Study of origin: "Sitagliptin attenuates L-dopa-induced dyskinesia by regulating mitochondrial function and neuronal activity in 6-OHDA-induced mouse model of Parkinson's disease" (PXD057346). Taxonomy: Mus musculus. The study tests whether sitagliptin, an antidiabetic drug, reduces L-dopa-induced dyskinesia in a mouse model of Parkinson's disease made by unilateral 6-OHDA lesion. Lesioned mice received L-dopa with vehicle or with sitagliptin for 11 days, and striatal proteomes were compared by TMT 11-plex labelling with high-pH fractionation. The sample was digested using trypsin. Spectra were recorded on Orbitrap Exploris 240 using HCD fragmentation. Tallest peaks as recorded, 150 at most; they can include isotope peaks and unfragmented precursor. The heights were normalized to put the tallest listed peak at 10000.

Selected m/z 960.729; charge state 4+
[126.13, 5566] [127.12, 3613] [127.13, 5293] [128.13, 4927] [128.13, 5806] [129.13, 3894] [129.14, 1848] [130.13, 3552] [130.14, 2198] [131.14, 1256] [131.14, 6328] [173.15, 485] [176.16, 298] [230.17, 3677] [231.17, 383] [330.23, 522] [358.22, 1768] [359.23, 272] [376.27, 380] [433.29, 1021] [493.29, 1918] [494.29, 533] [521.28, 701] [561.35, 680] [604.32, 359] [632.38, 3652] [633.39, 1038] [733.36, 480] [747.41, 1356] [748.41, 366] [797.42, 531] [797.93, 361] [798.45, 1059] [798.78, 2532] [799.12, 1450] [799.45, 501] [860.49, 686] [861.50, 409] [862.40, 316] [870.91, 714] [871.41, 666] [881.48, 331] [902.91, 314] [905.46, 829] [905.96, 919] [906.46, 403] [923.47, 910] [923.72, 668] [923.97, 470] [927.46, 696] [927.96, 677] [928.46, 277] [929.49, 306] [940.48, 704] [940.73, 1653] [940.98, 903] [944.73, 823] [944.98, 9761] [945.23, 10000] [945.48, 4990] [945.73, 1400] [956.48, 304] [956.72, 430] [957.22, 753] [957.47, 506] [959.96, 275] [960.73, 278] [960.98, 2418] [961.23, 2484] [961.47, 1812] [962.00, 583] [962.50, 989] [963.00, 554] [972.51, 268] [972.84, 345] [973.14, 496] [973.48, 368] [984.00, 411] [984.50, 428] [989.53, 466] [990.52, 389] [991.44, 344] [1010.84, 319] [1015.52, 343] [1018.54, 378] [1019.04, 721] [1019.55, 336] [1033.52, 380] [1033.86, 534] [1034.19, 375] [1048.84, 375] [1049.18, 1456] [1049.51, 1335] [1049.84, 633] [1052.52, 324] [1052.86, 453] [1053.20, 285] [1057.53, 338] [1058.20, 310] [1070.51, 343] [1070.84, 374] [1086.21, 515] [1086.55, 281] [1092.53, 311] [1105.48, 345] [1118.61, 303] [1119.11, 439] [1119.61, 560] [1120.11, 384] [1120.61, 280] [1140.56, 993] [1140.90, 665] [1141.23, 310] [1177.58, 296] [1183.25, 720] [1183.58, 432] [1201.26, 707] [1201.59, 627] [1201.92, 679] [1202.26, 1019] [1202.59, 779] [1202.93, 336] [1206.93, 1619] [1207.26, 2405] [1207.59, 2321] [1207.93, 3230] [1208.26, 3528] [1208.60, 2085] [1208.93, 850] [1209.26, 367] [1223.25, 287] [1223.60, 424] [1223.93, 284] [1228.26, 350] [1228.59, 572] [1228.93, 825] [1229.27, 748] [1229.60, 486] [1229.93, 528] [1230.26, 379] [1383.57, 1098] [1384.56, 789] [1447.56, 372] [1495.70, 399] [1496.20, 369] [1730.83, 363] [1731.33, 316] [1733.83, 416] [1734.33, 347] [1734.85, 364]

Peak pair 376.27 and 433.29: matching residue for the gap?
Delta = 57.02; match: glycine (G) (residue mass 57.02).

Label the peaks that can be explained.
376.27 (y1 +K(+229.16)), 433.29 (y2 +G), 561.35 (y3 +Q), 632.38 (y4 +A), 747.41 (y5 +D), 860.49 (y6 +I), 989.53 (y7 +E), 797.42 (y10++ +C(+57.02)SK(+229.16)), 905.46 (y12++ +SE), 1018.54 (y14++ +II), 798.45 (y15+++ +K(+229.16)), 358.22 (b1 +(+229.16)-Q), 521.28 (b2 +Y), 1447.56 (b9), 902.91 (b10++ +K(+229.16)), 972.51 (y7-NH3), 604.32 (b3-CH4SO), 733.36 (b4-CH4SO), 862.40 (b5-CH4SO), 991.44 (b6-CH4SO), 1105.48 (b7-CH4SO), 1383.57 (b9-CH4SO), 330.23 (a1), 493.29 (a2), 944.73 (precursor-CH4SO++++), 956.48 (precursor-NH3++++), 960.73 (precursor++++), 230.17 (tag ion), 126.13 (tag reporter), 127.12 (tag reporter), 127.13 (tag reporter), 128.13 (tag reporter), 128.13 (tag reporter), 129.13 (tag reporter), 129.14 (tag reporter), 130.13 (tag reporter), 130.14 (tag reporter), 131.14 (tag reporter), 131.14 (tag reporter), 231.17 (tag ion M+1), 359.23 (b1 M+1), 494.29 (a2 M+1), 633.39 (y4 M+1), 748.41 (y5 M+1), 797.93 (y10++ M+1), 798.78 (y15+++ M+1), 799.12 (y15+++ M+2), 799.45 (y15+++ M+3), 861.50 (y6 M+1), 905.96 (y12++ M+1), 906.46 (y12++ M+2), 956.72 (precursor-NH3++++ M+1), 1019.04 (y14++ M+1), 1019.55 (y14++ M+2), 1384.56 (b9-CH4SO M+1)

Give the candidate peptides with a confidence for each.
1. (+229.16)-QYM(+15.99)EEENYDK(+229.16)IISEC(+57.02)SK(+229.16)EIDAQGK(+229.16), probability 0.99